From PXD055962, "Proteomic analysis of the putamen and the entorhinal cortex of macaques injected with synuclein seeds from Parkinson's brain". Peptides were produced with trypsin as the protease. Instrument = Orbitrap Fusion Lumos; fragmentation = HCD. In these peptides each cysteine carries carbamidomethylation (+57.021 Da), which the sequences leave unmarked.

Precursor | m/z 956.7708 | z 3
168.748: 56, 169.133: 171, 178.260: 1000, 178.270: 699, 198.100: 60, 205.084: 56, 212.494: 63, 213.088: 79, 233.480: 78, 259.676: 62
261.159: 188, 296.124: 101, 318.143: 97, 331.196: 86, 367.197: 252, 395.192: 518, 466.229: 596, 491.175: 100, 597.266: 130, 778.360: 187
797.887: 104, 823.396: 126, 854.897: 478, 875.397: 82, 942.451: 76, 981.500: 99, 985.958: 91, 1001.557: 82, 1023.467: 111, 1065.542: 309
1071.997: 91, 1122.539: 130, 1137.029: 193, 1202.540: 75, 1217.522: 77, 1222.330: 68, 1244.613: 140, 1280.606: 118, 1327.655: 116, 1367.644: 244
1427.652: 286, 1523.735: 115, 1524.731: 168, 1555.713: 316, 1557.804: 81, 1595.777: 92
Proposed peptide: [Gln->pyro-Glu]-QSPVAMETASTGMAGVSSAVDHTFSTTSK
Confidence in the match: probable, 90%
Mods: cyclisation to pyroglutamate on the N-terminus
Formula: C119H190N32O46S2
Calculated mass: 2867.2953 Da
Precursor error: -1.7 ppm
Explained intensity: 39%
Precursor neutral mass: 2867.291 Da
Residues the ladder does not order: Q1-P3, T8-A9, T11-M13, G15-V16, S18-A19, D21-K29
Annotated peaks: 296.124 (b(3)); 367.197 (a(4)); 395.192 (b(4)); 466.229 (b(5)); 597.266 (b(6)); 797.887 (y(16)^2+); 854.897 (y(17)-17^2+); 942.451 (y(19)^2+); 985.958 (y(20)^2+); 1023.467 (y(9)); 1071.997 (y(22)^2+); 1122.539 (y(10)); 1280.606 (y(12)); 1367.644 (y(13)); 1523.735 (y(15)); 1524.731 (y(15) isotope)